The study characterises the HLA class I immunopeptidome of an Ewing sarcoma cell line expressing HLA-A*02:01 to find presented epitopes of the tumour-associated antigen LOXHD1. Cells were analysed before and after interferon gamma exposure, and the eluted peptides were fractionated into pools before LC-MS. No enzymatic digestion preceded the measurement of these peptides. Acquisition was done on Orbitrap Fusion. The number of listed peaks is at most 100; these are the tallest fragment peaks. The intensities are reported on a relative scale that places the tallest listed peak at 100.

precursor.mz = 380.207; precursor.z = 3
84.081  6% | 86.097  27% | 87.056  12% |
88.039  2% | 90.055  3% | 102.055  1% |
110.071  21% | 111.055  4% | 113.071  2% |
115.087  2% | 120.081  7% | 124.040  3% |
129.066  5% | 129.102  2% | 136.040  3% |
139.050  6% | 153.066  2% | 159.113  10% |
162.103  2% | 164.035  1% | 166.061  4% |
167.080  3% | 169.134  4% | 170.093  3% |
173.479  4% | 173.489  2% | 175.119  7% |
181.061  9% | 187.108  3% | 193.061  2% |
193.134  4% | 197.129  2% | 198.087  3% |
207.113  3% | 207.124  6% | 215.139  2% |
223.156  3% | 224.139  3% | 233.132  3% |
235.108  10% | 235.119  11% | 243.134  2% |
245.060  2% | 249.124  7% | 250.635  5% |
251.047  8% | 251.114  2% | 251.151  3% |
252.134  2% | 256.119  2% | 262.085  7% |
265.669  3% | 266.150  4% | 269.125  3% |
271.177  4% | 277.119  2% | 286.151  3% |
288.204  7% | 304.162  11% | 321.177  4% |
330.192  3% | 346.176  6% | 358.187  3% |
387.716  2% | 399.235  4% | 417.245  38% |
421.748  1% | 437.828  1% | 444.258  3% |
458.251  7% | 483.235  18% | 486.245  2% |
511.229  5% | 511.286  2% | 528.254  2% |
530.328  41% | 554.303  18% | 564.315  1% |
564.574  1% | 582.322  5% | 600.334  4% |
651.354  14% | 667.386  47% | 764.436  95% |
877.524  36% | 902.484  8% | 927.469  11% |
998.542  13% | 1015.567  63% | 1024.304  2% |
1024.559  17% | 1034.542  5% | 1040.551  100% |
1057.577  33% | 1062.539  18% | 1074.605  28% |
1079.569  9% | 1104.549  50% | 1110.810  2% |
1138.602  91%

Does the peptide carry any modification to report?
Affirmative: oxidation on M2.

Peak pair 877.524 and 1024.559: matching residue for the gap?
Gap of 147.035 observed, consistent with residue mass 147.035 for methionine (M) with oxidation.

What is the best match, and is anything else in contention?
NM(ox)LPHLERI [99%]

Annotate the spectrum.
288.204 y2+
417.245 y3+
530.328 y4+
265.669 y4++
667.386 y5+
764.436 y6+
877.524 y7+
1024.559 y8+
262.085 b2+
271.177 y2-NH3+
399.235 y3-H2O+
198.087 b2-CH4SO+
245.060 b2-NH3+
87.056 a1+
1138.602 precursor+
86.097 immonium L/I
102.055 immonium E
110.071 immonium H